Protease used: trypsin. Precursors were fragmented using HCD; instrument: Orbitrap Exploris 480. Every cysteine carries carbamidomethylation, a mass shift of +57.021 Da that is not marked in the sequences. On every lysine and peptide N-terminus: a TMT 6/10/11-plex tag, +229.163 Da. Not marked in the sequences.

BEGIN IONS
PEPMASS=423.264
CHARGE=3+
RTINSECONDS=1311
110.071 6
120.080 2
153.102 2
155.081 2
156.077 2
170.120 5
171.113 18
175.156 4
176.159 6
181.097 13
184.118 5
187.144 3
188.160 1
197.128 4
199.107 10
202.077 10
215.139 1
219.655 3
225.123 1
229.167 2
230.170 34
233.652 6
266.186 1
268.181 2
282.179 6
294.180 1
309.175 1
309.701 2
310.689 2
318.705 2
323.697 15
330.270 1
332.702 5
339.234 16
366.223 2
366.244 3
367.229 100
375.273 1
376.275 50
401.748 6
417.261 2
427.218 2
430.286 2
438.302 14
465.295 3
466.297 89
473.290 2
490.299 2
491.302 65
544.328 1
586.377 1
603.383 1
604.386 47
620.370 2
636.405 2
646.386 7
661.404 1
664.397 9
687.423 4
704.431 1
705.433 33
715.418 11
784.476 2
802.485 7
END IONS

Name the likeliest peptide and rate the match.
{"HVPTVEK": "90%"}

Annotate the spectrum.
376.275 [y1]; 604.386 [y3]; 705.433 [y4]; 802.485 [y5]; 401.748 [y5++]; 367.229 [b1]; 184.118 [b1++]; 466.297 [b2]; 233.652 [b2++]; 282.179 [b3++]; 664.397 [b4]; 332.702 [b4++]; 586.377 [y3-H2O]; 294.180 [y3-NH3++]; 687.423 [y4-H2O]; 784.476 [y5-H2O]; 646.386 [b4-H2O]; 323.697 [b4-H2O++]; 339.234 [a1]; 438.302 [a2]; 636.405 [a4]; 417.261 [parent-H2O+++]; 171.113 [internal-PT-CO]; 181.097 [internal-PT-H2O]; 197.128 [internal-VP]; 199.107 [internal-PT]; 427.218 [internal-PTVE]; 110.071 [immonium H]; 230.170 [tag ion]

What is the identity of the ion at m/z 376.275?
What appears at m/z 376.275 is y1, namely the last residue (K), charge 1+.

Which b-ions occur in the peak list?
b1, b2, b3 and b4.